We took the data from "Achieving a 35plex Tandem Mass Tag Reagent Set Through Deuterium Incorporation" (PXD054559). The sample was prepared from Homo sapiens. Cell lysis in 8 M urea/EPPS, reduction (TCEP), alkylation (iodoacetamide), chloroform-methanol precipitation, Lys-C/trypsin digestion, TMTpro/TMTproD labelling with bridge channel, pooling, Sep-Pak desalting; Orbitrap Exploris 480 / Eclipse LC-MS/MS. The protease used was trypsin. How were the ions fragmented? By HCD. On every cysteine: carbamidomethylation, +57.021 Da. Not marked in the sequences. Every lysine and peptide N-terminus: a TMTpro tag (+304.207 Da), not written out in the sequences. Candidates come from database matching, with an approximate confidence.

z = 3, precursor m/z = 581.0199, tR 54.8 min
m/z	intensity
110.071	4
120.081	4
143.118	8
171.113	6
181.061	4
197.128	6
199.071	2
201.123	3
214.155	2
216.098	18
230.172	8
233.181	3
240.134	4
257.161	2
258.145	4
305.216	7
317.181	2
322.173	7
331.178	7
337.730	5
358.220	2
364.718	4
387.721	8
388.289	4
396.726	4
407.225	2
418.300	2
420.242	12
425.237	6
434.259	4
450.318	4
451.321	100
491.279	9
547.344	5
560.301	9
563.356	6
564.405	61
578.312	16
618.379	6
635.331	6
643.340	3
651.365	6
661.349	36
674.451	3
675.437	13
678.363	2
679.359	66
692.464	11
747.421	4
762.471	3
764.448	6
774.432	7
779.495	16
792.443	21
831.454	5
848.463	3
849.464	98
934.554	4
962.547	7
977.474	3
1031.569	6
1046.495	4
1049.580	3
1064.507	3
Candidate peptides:
- DASTLGLSQIK: 0.99
Formula: C64[13C]14H135N15[15N]4O24
Calculated mass: 1740.0278 Da
Bond coverage: 10 of 10
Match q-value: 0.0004
Neutral mass: 1740.038 Da
Residues whose order the peaks leave open: none
Annotation: 451.32 is y1 | 849.46 is b6 | 679.36 is b4 | 564.41 is y2 | 661.35 is b4-H2O | 792.44 is b5 | 216.10 is int(SQ) | 779.50 is y4 | 578.31 is b3 | 675.44 is y3-NH3 | 420.24 is b1 | 692.46 is y3 | 491.28 is b2 | 560.30 is b3-H2O | 143.12 is int(LG-CO) | 774.43 is b5-H2O | 305.22 is tag ion | 962.55 is b7 | 651.37 is a4 | 171.11 is int(LG) | 764.45 is a5 | 1031.57 is b8-H2O | 831.45 is b6-H2O | 934.55 is a7 | 258.15 is int(GLS) | 240.13 is int(GLS-H2O) | 201.12 is int(LS) | 762.47 is y4-NH3 | 674.45 is y3-H2O | 1049.58 is b8